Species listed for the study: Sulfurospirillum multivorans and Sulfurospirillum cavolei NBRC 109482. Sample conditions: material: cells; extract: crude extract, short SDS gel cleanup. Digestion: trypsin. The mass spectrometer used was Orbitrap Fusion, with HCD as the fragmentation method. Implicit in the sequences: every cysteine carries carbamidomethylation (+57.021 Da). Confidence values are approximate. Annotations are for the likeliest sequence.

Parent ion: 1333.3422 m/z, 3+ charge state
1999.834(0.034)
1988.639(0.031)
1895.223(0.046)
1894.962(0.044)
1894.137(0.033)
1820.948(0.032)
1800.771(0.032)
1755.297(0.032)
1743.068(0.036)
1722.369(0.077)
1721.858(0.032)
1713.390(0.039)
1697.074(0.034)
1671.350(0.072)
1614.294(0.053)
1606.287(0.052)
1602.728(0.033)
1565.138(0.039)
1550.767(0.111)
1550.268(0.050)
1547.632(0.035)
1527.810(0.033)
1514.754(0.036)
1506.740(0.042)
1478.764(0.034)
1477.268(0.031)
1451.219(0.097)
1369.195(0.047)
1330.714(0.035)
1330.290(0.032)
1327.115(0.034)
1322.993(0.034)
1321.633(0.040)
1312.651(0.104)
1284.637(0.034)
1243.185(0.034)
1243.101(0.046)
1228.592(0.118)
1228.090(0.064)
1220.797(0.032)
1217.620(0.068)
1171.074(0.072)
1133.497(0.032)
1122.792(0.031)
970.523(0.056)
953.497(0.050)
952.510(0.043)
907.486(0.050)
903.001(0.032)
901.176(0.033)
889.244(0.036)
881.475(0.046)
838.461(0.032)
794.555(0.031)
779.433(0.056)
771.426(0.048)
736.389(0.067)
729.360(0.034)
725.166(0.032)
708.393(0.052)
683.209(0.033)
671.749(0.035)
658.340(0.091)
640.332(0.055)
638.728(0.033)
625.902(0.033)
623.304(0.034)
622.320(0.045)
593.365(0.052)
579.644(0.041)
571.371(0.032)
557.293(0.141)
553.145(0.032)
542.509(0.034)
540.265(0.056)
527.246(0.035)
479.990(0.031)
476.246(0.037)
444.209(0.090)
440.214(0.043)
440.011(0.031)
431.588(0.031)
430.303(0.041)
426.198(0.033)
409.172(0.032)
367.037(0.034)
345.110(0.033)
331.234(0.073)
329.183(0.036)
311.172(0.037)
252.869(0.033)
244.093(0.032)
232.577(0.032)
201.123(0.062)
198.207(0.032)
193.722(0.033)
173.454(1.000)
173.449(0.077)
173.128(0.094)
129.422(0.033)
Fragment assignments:
331.234	y_3
430.303	y_4
593.365	y_5
708.393	y_6
779.433	y_7
907.486	y_8
1217.620	y_10
1330.714	y_11
1312.651	y_24++
1369.195	y_25++
1514.754	y_27++
1550.268	y_28++
1614.294	y_29++
201.123	b_2
444.209	b_4
557.293	b_5
658.340	b_6
771.426	b_7
970.523	b_9
426.198	b_4-H2O
540.265	b_5-NH3
640.332	b_6-H2O
881.475	b_8-H2O
952.510	b_9-H2O
953.497	b_9-NH3
1527.810	b_14-NH3
173.128	a_2
311.172	int. NLT-H2O
329.183	int. NLT
409.172	int. GYTS
1550.767	y_28++ iso1
Best candidate: SIENLTLQAQYLGINGYTSGSDKDVLYFQADYVLAK
Posterior probability: 90%
PTMs: none | Calculated monoisotopic mass: 3996.9997 Da | Precursor error: +1.3 ppm | Explained intensity: 33% | Protein match: Porin (SMUL_3013, A0AA86DZD5) | Position in protein: 205-240 | Protein's organism: Sulfurospirillum multivorans | Residues whose order the peaks leave open: S1-I2, E3-N4, Q10-Y11, G13-V25, Y27-F28, L34-K36